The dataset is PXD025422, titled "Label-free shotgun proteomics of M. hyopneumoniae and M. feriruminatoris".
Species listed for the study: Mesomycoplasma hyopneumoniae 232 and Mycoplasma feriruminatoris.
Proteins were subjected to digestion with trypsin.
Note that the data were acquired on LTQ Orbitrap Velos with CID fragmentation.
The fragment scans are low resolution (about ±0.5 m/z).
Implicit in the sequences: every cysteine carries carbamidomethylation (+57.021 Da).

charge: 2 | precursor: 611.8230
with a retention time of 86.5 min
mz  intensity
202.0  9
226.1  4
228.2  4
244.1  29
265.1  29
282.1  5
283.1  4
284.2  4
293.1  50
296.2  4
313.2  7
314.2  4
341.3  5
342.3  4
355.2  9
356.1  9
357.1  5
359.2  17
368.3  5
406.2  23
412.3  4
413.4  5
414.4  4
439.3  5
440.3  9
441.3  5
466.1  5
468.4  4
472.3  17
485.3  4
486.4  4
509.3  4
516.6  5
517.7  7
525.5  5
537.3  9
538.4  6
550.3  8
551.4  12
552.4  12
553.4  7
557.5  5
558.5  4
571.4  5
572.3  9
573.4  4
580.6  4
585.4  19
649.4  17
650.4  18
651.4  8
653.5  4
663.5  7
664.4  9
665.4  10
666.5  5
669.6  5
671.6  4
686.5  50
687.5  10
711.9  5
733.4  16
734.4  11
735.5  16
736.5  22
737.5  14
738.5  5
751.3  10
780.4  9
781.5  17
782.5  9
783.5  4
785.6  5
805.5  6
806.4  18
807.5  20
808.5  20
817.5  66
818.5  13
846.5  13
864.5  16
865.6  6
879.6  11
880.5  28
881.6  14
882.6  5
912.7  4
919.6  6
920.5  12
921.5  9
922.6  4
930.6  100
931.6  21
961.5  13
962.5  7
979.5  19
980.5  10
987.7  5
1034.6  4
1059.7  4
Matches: {"YEIMTILDPK": "99%"}
Calculated monoisotopic mass: 1221.6315 Da
Share of listed intensity explained: 50%
Bonds covered: 7 of 9
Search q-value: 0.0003
Fragment matches: 930.6 y8 | 817.5 y7 | 686.5 y6 | 293.1 b2 | 265.1 a2 | 244.1 y2 | 406.2 b3 | 931.6 y8 M+1 | 979.5 b8 | 585.4 y5 | 472.3 y4 | 359.2 y3 | 733.4 b6-H2O | 864.5 b7 | 846.5 b7-H2O | 961.5 b8-H2O | 818.5 y7 M+1 | 980.5 b8 M+1 | 751.3 b6 | 687.5 y6 M+1 | 537.3 b4 | 962.5 b8-H2O M+1 | 865.6 b7 M+1 | 341.3 y3-H2O | 226.1 y2-H2O | 509.3 a4